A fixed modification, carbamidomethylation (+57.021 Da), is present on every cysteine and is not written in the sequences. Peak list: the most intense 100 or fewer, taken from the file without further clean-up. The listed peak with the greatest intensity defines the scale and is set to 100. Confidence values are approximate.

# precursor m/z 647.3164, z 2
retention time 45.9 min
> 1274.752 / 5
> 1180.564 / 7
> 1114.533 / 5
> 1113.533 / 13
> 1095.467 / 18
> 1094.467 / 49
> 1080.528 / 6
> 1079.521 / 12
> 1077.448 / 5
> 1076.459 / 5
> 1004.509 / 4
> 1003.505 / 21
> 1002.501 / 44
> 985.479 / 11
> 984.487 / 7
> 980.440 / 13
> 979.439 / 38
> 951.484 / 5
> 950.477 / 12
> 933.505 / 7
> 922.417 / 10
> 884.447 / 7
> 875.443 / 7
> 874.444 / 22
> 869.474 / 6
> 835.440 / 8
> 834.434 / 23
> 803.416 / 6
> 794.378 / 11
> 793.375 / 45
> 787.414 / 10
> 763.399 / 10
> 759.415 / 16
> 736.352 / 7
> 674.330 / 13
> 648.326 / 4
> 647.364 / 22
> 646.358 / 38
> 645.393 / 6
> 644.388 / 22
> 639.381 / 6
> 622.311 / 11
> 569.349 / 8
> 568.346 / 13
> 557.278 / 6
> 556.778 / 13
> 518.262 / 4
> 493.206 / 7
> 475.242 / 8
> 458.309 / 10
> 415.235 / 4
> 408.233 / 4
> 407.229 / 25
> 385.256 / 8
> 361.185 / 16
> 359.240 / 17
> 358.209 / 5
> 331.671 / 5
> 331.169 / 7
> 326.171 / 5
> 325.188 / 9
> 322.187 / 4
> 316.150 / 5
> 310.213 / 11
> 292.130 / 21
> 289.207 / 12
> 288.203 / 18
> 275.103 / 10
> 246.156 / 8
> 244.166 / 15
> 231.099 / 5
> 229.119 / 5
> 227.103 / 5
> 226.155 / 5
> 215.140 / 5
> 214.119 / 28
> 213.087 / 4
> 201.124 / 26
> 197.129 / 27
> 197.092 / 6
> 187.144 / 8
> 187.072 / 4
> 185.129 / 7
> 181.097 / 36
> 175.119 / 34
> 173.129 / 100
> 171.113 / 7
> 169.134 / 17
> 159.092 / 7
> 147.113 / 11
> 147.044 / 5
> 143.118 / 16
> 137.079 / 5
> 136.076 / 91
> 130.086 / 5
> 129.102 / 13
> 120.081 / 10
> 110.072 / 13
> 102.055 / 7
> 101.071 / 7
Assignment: YQQDDWVLAR
Match probability: 0.99
Chemical formula: C58H84N16O18; Theoretical neutral mass: 1292.6149 Da; Backbone bonds with an ion: 8 of 9; Measured neutral mass: 1292.618 Da
Peaks accounted for:
m/z 136.076: imm(Y)
m/z 1002.501: y8
m/z 175.119: y1
m/z 644.388: y5
m/z 874.444: y7
m/z 292.130: b2
m/z 1003.505: y8 M+1
m/z 359.240: y3
m/z 759.415: y6
m/z 1113.533: y9-NH3
m/z 556.778: y9-H2O 2+
m/z 985.479: y8-NH3
m/z 458.309: y4
m/z 275.103: b2-NH3
m/z 246.156: y2
m/z 875.443: y7 M+1
m/z 159.092: imm(W)
m/z 101.071: imm(Q)
m/z 984.487: y8-H2O
m/z 557.278: y9-H2O 2+ M+1
m/z 645.393: y5 M+1
m/z 137.079: imm(Y) M+1
m/z 1114.533: y9-NH3 M+1
m/z 1004.509: y8 M+2
Likely co-fragmented peptide: SLDGEGNFNWR, charge 2, m/z 647.79; its peaks: b2 201.124, b3 316.150, y3 475.242, y4 622.311, y5 736.352, y6 793.375, y7 922.417, y8 979.439, y9 1094.467

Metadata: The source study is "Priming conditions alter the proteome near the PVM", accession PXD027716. The material is from Mus musculus. Sample details: strain: T. gondii ME49 expressing GFP and luciferase; material: bone marrow-derived dendritic cells; treatment: Toxoplasma gondii infection; time: 2 h post-infection. The digest was prepared with trypsin. Instrument used: Q Exactive HF. Fragmentation used: HCD.